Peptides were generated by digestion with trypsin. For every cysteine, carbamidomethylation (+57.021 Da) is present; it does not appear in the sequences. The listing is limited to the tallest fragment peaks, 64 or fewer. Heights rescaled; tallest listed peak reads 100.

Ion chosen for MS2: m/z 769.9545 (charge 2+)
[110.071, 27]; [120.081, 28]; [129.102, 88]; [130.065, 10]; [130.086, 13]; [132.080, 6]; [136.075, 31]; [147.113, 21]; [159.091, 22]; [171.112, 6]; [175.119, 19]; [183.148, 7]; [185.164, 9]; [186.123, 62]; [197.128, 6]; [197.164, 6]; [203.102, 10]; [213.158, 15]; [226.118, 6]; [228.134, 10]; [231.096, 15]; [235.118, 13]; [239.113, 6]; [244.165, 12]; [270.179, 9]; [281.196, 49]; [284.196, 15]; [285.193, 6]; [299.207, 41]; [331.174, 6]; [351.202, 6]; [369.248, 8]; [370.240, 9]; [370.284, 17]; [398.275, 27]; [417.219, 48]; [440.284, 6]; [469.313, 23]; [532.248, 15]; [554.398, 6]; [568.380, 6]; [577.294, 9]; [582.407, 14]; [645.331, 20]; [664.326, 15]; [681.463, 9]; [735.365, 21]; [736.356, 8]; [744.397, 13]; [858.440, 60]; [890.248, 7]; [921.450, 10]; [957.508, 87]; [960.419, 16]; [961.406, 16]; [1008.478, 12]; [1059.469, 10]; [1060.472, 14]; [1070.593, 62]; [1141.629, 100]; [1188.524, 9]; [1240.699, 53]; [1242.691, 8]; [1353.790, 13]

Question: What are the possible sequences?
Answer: GKLVAIVNVIDQNR
How sure: confident, 99%

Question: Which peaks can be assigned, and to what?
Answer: int(VA) 171.112, y1 175.119, int(LV-28) 185.164, b2 186.123, int(LV) 213.158, b3-18 281.196, int(LVA) 284.196, b3 299.207, b4 398.275, y3 417.219, b5 469.313, y4 532.248, y5 645.331, b7 681.463, y6 744.397, y7 858.440, y8 957.508, y9 1070.593, y10 1141.629, y11 1240.699, y12 1353.790